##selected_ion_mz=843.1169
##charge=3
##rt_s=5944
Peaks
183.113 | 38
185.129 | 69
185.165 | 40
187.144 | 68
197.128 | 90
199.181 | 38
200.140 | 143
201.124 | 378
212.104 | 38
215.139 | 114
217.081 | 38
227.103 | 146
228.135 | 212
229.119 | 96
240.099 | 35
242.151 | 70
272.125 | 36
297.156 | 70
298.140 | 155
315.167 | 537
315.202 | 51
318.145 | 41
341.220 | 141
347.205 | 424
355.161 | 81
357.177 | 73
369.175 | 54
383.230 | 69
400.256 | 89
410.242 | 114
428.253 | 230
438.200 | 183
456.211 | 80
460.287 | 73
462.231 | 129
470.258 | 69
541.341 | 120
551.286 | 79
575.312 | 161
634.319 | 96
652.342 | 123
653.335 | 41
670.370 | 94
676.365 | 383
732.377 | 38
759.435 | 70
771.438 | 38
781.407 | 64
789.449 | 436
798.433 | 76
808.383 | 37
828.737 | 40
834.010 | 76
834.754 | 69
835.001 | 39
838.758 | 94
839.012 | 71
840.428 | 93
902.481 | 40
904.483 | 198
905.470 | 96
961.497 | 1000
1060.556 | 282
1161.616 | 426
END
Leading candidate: SINLLEQPEAGTITVGDITIDTAR
Probability correct: 0.99
PTMs: none | Formula: C108H183N29O40 | Calculated monoisotopic mass: 2526.3177 Da | Explained intensity: 77% | Backbone bonds with an ion: 15 of 23 | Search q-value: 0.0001 | Precursor neutral mass: 2526.329 Da
Peak labels: 347.205 = y3 | 462.231 = y4 | 575.312 = y5 | 676.365 = y6 | 789.449 = y7 | 904.483 = y8 | 961.497 = y9 | 1060.556 = y10 | 1161.616 = y11 | 201.124 = b2 | 315.167 = b3 | 428.253 = b4 | 541.341 = b5 | 670.370 = b6 | 798.433 = b7 | 771.438 = y7-H2O | 183.113 = b2-H2O | 297.156 = b3-H2O | 298.140 = b3-NH3 | 410.242 = b4-H2O | 781.407 = b7-NH3 | 400.256 = a4 | 187.144 = internal TI-CO | 197.128 = internal TI-H2O | 200.140 = internal IN-CO | 215.139 = internal TI | 217.081 = internal DT | 227.103 = internal PE | 228.135 = internal IN | 229.119 = internal DI | 272.125 = internal VGD | 341.220 = internal INL | 355.161 = internal EQP | 456.211 = internal PEAGT

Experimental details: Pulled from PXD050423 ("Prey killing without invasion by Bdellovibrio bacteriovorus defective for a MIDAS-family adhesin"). Urea denaturation, TCEP reduction, chloroacetamide alkylation, LysC and trypsin digestion, C18 stage-tip desalting; nanoLC (C18, 120 min gradient) on Q Exactive, DDA, HCD. Digestion enzyme: trypsin. Mass spectrometer: Q Exactive. Fragmentation method: HCD.